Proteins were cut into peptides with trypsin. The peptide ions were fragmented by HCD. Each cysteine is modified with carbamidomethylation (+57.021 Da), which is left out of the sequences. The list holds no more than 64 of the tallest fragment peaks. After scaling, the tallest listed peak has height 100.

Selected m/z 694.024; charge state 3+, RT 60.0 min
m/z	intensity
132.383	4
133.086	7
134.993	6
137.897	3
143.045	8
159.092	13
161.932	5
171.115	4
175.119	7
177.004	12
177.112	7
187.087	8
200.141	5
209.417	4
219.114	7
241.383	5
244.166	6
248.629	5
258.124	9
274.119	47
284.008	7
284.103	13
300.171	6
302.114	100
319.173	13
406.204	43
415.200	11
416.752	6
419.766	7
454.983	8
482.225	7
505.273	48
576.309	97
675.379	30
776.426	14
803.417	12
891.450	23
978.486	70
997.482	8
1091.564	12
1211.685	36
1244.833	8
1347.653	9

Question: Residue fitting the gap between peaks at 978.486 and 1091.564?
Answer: It works out to 113.078, which fits leucine or isoleucine (L/I) (residue mass 113.084).

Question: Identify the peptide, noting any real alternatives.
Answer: DWIFAVAWLSDTVAVSGSR (almost certain)

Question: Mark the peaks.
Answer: 175.119 is y1; 319.173 is y3; 406.204 is y4; 505.273 is y5; 576.309 is y6; 675.379 is y7; 776.426 is y8; 891.450 is y9; 978.486 is y10; 1091.564 is y11; 302.114 is b2; 415.200 is b3; 803.417 is b7; 284.103 is b2-H2O; 274.119 is a2; 171.115 is int(AV); 219.114 is int(FA); 258.124 is int(AW); 300.171 is int(WI); 159.092 is imm. W